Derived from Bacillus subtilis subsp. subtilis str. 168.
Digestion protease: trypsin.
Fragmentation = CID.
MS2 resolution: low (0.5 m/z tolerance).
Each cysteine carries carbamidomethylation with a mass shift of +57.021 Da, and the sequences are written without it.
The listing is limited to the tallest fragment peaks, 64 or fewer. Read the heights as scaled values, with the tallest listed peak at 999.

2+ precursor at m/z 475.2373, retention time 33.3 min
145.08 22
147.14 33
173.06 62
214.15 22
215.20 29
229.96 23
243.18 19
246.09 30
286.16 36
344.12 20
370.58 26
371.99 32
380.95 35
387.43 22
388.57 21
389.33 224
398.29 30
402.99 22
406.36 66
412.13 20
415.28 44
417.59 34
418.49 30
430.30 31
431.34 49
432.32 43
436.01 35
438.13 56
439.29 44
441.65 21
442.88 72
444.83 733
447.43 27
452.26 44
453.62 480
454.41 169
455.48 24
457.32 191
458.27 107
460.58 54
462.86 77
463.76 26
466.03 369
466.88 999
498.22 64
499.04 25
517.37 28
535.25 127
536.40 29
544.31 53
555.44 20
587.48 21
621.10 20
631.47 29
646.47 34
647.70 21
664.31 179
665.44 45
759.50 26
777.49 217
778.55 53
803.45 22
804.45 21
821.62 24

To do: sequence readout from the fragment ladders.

The precursor ion (m/z 475.2373, charge 2+) has a neutral mass of 948.460 Da.

y series, read from the C-terminus, beginning at water plus a proton (19.018):
y1 147.14: +128.12 = K/Q
y3 406.36: +259.22 = a gap that could be C(+57.02) + V, or K/Q + M
y4 535.25: +128.89 = E
y5 664.31: +129.06 = E
y6 777.49: +113.18 = L/I
Gap from the last y ion to MH+: 171.98 = a gap that could be A + T, or D + G

Start at 1.007 (a proton) and follow the b series from the N-terminus:
b? 173.06: +172.05 = a gap that could be A + T, or D + G
b? 286.16: +113.10 = L/I
b? 415.28: +129.12 = E
b? 544.31: +129.03 = E
b? 803.45: +259.14 = a gap that could be C(+57.02) + V, or K/Q + M
From the final b ion to the full peptide (MH+, water subtracted): 128.01 = K/Q

Partial sequence: [172.05 Da]LEE[259.14 Da](K/Q). L is written for L/I.

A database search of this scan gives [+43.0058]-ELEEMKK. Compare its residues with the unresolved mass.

- [+43.0058]-E: calculated 172.048, observed 172.05
- MK: calculated 259.135, observed 259.14
The peptide's calculated mass is 948.459 Da.

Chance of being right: 0.90
Annotation:
a1	145.08
y1	147.14
b1	173.06
b2	286.16
y3-NH3 or y6 2+	389.33
y3	406.36
b3	415.28
precursor-H2O 2+	466.03
y4-H2O	517.37
y4	535.25
y4 13C	536.40
b4	544.31
y5-H2O	646.47
y5	664.31
y5 13C	665.44
y6-H2O	759.50
y6	777.49
y6 13C	778.55
b6	803.45